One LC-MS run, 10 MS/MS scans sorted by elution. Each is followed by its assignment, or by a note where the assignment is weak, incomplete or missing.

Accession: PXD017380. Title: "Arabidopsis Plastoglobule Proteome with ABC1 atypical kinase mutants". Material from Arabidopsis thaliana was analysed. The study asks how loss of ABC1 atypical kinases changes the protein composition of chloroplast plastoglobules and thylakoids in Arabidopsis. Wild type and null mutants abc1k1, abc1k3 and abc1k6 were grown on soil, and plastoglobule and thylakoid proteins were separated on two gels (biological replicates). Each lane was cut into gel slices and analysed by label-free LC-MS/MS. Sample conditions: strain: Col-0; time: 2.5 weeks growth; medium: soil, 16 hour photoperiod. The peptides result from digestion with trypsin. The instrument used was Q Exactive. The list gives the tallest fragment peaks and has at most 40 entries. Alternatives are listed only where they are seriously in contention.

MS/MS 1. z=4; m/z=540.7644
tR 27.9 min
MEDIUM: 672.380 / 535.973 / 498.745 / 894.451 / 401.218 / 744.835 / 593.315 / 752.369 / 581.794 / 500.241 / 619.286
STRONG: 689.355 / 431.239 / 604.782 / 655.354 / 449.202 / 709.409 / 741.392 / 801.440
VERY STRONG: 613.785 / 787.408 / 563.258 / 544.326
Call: HSGRPGGM(+15.99)TVETFDQLQQR
Confidence in the match: probable, 90%
Peak assignments:
mz,ion
613.79,b12²⁺
787.41,y6
563.26,b11²⁺
544.33,y4
431.24,y3
604.78,b12-H2O²⁺
655.35,y5-NH3
449.20,b9²⁺
672.38,y5
498.75,b10²⁺
744.84,b14²⁺

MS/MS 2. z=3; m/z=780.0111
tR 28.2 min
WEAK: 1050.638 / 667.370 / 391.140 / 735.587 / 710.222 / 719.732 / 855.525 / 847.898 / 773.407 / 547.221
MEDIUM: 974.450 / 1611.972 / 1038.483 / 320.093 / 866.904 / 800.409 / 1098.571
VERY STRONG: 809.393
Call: DM(+15.99)GASQDPSGGVSAAEKEEVDSR
Confidence in the match: uncertain, 60%
Peak assignments:
mz,ion
809.39,y16²⁺
974.45,y19²⁺
1038.48,y21²⁺
320.09,b3
866.90,y17²⁺

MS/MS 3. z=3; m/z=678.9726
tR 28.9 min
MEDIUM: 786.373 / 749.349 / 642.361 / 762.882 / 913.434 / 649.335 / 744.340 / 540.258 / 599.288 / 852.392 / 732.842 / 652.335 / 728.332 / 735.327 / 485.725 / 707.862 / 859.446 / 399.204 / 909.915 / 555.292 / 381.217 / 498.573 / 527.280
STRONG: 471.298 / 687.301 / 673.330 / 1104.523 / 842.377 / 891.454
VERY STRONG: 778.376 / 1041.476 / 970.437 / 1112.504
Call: ANESFINM(+15.99)AAGANEEASHR
Confidence in the match: probable, 90%
Peak assignments:
mz,ion
1041.48,y10
970.44,y9
1112.50,y11
687.30,y13²⁺
842.38,y7
599.29,y5
852.39,y16-NH3²⁺
728.33,y6
735.33,y14-NH3²⁺
485.73,y9²⁺
399.20,y3

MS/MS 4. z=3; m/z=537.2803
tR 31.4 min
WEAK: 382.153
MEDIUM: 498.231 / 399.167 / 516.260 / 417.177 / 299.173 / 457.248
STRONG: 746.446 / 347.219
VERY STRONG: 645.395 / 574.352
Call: SNNTVYNATAGGIISK
Confidence in the match: probable, 90%
Peak assignments:
mz,ion
645.40,y7
574.35,y6
746.45,y8
498.23,b5-H2O
399.17,b4-H2O
417.18,b4
299.17,internal AGGI

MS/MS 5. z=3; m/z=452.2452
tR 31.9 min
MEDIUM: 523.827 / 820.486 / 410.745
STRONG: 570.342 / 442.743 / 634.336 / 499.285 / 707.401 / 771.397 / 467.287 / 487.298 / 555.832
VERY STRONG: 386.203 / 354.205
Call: DEILLHM(+15.99)AQLR
Confidence in the match: favoured, 65%
Competing matches: DELLLHMSQLR, outside chance, 30%
The evidence is split between these peptides.
Peak assignments, assuming the first:
mz,ion
386.20,y6²⁺
442.74,y7²⁺
634.34,y5
499.29,y8²⁺
707.40,y6-CH4SO
771.40,y6
467.29,y8-CH4SO²⁺
487.30,y4
555.83,y9²⁺
523.83,y9-CH4SO²⁺
820.49,y7-CH4SO
410.75,y7-CH4SO²⁺

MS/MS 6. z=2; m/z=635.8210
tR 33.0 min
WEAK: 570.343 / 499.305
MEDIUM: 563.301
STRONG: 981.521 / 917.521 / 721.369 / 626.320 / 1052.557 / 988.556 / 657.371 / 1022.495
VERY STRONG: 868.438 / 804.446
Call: M(+15.99)AAIFSAAVM(+15.99)AR
Confidence in the match: probable, 90%
Peak assignments:
mz,ion
868.44,y8
981.52,y9
917.52,y9-CH4SO
721.37,y7
1052.56,y10
988.56,y10-CH4SO
657.37,y7-CH4SO
563.30,y5

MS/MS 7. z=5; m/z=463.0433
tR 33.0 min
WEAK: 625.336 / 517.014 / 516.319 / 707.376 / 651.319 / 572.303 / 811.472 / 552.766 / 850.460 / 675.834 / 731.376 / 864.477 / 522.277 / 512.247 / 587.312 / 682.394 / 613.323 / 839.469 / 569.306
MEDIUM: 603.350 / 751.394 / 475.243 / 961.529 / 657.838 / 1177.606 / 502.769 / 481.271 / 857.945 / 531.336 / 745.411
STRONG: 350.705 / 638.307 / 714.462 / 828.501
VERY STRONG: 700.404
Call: FVGHGVGPVFHSEPLIYHYR
Confidence in the match: probable, 90%
Peak assignments:
mz,ion
638.31,y4
751.39,b8
475.24,y3
961.53,y7
657.84,y10²⁺
1177.61,y9
481.27,y7²⁺
857.95,y14²⁺
572.30,y14³⁺
850.46,b9
675.83,b13²⁺
731.38,y11²⁺
864.48,y6

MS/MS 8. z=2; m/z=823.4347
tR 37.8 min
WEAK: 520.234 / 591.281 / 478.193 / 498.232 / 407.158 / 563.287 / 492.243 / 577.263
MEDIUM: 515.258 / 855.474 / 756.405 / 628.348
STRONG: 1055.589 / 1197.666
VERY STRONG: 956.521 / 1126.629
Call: WHRYLVTVTGNDGK
Confidence in the match: probable, 90%
Peak assignments:
mz,ion
956.52,b7
1055.59,b8
855.47,b6
756.41,b5
591.28,y6

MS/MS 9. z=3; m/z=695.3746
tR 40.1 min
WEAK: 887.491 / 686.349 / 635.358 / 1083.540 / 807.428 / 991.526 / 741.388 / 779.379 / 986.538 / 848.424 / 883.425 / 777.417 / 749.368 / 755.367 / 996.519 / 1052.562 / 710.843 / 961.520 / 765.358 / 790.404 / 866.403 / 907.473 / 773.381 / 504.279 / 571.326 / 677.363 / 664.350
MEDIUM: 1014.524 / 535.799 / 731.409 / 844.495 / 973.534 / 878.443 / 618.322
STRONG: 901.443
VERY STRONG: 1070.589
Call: KASGLNDSQIPEILNEISR
Confidence in the match: secure, 99%
Peak assignments:
mz,ion
1070.59,y9
901.44,b9
1014.52,b10
535.80,y9²⁺
731.41,y6
844.50,y7
973.53,y8
618.32,y5
686.35,b7
883.43,b9-H2O
755.37,b8-H2O
996.52,b10-H2O
773.38,b8
504.28,y4
571.33,b6
677.36,b13²⁺

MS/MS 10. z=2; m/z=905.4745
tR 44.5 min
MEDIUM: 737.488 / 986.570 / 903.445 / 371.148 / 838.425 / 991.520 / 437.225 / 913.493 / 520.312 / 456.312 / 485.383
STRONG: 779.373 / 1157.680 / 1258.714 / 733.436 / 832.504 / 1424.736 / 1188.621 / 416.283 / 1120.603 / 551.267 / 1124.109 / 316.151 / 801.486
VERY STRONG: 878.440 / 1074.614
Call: VTDATTM(+15.99)EIVSMVLVGK
Confidence in the match: probable, 90%
Peak assignments:
mz,ion
1074.61,y10
1258.71,y12-CH4SO
733.44,y7
832.50,y8
416.28,y4
316.15,b3